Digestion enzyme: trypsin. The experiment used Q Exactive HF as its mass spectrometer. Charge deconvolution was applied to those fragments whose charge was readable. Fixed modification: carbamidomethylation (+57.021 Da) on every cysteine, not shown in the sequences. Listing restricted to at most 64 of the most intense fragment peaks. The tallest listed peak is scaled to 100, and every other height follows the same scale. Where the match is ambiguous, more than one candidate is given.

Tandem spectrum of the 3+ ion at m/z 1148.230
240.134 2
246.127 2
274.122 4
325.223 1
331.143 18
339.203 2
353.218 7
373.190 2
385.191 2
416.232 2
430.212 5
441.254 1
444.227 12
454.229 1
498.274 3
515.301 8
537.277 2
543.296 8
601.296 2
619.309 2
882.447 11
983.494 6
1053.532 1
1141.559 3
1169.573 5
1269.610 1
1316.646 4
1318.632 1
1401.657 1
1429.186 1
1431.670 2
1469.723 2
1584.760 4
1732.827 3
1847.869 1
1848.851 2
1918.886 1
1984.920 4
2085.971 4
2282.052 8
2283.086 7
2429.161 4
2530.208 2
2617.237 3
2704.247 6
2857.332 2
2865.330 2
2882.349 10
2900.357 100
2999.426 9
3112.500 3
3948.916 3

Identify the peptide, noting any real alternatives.
GLCLVPVSSTFPVTHDTTVDFWTPTFGGTFR, secure

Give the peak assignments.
{"int LC-CO": 246.127, "int LC": 274.122, "b3": 331.143, "int CLV": 373.190, "a4": 416.232, "b4": 444.227, "a5": 515.301, "y5": 537.277, "b5": 543.296, "int PVSSTF": 619.309, "y8": 882.447, "y9": 983.494, "y20^2": 1141.559, "y10": 1169.573, "y11": 1316.646, "y12": 1431.670, "y15": 1732.827, "y16": 1847.869, "y17": 1984.920, "y18": 2085.971, "y21": 2429.161, "y22": 2530.208, "y23": 2617.237, "y24": 2704.247, "y26-H2O": 2882.349, "y26": 2900.357, "y27": 2999.426, "y28": 3112.500}

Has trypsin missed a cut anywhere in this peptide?
Count: 0.

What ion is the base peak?
The ion y26 accounts for m/z 2900.357: the last 26 residues (PVSSTFPVTHDTTVDFWTPTFGGTFR), charge 1+.

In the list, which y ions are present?
y5, y8, y9, y10, y11, y12, y15, y16, y17, y18, y20, y21, y22, y23, y24, y26, y27 and y28.

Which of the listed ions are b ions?
b3, b4 and b5.